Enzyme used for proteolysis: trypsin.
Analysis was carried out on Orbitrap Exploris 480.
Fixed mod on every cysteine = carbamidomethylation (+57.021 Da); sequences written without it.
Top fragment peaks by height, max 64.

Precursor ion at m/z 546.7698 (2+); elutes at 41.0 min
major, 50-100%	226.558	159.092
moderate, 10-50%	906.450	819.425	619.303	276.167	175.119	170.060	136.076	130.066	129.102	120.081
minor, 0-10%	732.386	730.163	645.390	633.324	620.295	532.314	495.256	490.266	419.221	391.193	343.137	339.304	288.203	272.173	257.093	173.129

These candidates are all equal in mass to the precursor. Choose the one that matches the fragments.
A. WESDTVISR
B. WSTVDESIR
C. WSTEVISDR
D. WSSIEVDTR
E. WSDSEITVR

D, i.e. WSSIEVDTR. Matching b and y ions: 2 for A, 5 for B, 4 for C, 8 for D and 3 for E.

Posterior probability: 99%
Marked peaks: y1 175.12, y2 276.17, y3 391.19, y4 490.27, y5 619.30, y6 732.39, y7 819.43, y8 906.45, b3-18 343.14, immonium W 159.09